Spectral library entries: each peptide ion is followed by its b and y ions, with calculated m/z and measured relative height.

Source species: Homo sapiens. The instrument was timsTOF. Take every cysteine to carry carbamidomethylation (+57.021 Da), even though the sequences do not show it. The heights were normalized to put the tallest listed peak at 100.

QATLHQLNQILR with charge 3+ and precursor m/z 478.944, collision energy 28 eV
276.150 / 81 b5²⁺, 288.203 / 100 y2, 301.151 / 57 b3, 401.287 / 53 y3, 414.235 / 37 b4,
511.299 / 58 y8²⁺, 529.346 / 70 y4, 551.294 / 35 b5, 618.365 / 74 y10²⁺, 643.389 / 66 y5,
679.352 / 65 b6, 756.473 / 55 y6, 792.436 / 44 b7, 884.531 / 63 y7

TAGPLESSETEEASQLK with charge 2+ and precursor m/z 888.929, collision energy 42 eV
327.166 / 53 b4, 388.255 / 35 y3, 440.250 / 66 b5, 475.287 / 24 y4, 546.325 / 47 y5,
569.293 / 91 b6, 656.325 / 71 b7, 675.367 / 34 y6, 743.357 / 27 b8, 804.410 / 55 y7,
872.400 / 27 b9, 905.457 / 34 y8, 1034.500 / 100 y9, 1121.532 / 28 y10, 1208.564 / 85 y11,
1231.532 / 56 b12, 1337.607 / 24 y12, 1604.765 / 24 y15

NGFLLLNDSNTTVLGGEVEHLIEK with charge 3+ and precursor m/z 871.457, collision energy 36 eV
434.250 / 72 y7²⁺, 612.335 / 100 y11²⁺, 867.493 / 32 y7, 1110.579 / 94 y10, 1112.566 / 41 b21²⁺,
1189.585 / 47 b11

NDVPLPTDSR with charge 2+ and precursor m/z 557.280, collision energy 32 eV
230.077 / 5 b2, 262.151 / 7 y2, 329.146 / 18 b3, 575.278 / 68 y5, 636.335 / 15 b6,
688.362 / 19 y6, 737.383 / 17 b7, 785.415 / 100 y7, 884.484 / 18 y8

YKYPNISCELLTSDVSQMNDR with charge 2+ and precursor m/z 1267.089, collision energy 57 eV
292.166 / 100 b2, 663.288 / 36 y5, 779.409 / 29 b6, 849.388 / 63 y7, 866.441 / 54 b7,
964.415 / 27 y8, 1152.495 / 48 y10, 1268.598 / 54 b10, 1684.789 / 22 b14

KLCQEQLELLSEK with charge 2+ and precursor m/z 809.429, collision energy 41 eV
242.186 / 64 b2, 363.187 / 82 y3, 402.217 / 49 b3, 476.271 / 8 y4, 530.276 / 19 b4,
589.356 / 94 y5, 659.318 / 41 b5, 718.398 / 90 y6, 787.377 / 100 b6, 831.482 / 31 y7,
900.461 / 22 b7, 959.541 / 54 y8, 1029.503 / 30 b8, 1088.583 / 48 y9, 1142.587 / 52 b9,
1216.642 / 41 y10, 1255.672 / 36 b10, 1376.673 / 41 y11